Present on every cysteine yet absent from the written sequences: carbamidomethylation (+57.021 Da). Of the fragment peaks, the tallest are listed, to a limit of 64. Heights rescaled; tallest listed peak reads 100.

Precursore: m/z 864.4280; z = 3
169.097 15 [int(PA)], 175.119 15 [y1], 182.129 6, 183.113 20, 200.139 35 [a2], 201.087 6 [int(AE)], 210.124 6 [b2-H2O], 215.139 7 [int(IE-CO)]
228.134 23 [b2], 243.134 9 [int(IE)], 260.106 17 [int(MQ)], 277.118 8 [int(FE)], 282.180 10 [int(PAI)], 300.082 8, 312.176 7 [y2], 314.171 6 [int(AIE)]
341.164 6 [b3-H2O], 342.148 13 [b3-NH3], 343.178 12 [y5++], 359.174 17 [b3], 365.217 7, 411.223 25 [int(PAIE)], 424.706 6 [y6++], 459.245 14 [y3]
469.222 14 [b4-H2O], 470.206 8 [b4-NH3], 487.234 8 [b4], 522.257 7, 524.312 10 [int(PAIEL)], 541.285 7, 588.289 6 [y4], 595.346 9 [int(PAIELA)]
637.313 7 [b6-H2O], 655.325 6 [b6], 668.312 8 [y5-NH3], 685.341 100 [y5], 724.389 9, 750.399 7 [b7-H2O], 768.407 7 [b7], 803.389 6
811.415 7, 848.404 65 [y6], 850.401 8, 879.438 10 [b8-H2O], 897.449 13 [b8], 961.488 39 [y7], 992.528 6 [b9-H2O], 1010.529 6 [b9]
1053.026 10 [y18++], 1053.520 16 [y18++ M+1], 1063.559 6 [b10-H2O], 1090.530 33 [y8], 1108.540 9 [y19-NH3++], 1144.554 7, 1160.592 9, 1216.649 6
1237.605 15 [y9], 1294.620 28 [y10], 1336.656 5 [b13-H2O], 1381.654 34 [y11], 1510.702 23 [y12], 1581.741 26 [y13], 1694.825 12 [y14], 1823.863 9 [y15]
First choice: QVMQPAIELAESGFEIYPEFHR (99%)
Molecular formula: C118H175N29O35S; Source protein: Glutathione hydrolase proenzyme (ggt, Q6MHR2); Location: 166-187; Organism: Bdellovibrio bacteriovorus

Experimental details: Enzyme: trypsin. Fragmentation type: HCD.